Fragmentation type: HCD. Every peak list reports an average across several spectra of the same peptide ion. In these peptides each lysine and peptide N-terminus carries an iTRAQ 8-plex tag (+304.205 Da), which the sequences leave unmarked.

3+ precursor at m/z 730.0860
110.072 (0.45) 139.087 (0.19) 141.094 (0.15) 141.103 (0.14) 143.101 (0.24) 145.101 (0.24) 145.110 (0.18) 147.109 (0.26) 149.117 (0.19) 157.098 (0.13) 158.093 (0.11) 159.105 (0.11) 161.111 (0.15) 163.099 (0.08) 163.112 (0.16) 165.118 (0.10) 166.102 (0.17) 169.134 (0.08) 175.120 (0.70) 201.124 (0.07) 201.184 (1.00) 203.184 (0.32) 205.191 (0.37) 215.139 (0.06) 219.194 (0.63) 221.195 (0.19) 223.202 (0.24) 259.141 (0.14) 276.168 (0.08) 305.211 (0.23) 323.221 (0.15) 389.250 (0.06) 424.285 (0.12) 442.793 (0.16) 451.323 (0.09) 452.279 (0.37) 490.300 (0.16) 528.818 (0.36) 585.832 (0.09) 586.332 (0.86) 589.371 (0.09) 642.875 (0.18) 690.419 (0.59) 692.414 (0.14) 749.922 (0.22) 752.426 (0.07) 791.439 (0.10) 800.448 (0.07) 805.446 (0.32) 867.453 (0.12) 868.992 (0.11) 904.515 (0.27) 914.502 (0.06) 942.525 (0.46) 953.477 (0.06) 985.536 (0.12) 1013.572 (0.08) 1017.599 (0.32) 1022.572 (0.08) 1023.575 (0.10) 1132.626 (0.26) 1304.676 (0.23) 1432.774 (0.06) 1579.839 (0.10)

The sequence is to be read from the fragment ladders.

In neutral form, the 3+ precursor at m/z 730.0860 has a mass of 2187.236 Da.

y series from the C-terminal end, starting value H2O + H+ (19.018):
y1 175.120: +156.102 = R
y2 276.168: +101.048 = T
y3 389.250: +113.082 = L/I
y4 490.300: +101.050 = T
y5 589.371: +99.071 = V
y6 690.419: +101.048 = T
y7 805.446: +115.027 = D
y8 904.515: +99.069 = V
y9 1017.599: +113.084 = L/I
y10 1132.626: +115.027 = D
y12 1304.676: +172.050 = possibly D + G
What remains between the final y ion and the whole peptide (MH+)? 883.57 = possibly F + K(+304.21), after taking off the terminal +304.21

From these steps alone: [883.57 Da][172.050 Da]DLVDTVTLTR. Mass does not tell L from I, so L stands for either.

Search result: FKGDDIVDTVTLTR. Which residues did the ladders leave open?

Gap 883.57 -> [iTRAQ8plex]-FK[iTRAQ8plex] (883.574)
Gap 172.050 -> GD (172.048)
Total: 2187.236 Da calculated, 2187.236 Da from the precursor.

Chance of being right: 99%
Explained peaks:
* 175.120 = y1
* 276.168 = y2
* 389.250 = y3
* 490.300 = y4
* 589.371 = y5
* 690.419 = y6
* 805.446 = y7
* 904.515 = y8
* 1017.599 = y9
* 1132.626 = y10
* 1304.676 = y12
* 868.992 = y13^2+
* 452.279 = b1
* 442.793 = b2^2+
* 528.818 = b4^2+
* 586.332 = b5^2+
* 642.875 = b6^2+
* 692.414 = b7^2+
* 749.922 = b8^2+
* 800.448 = b9^2+
* 158.093 = y1-17
* 259.141 = y2-17
* 791.439 = b9-18^2+
* 424.285 = a1
* 201.124 = internal TV
* 215.139 = internal TL
* 305.211 = tag ion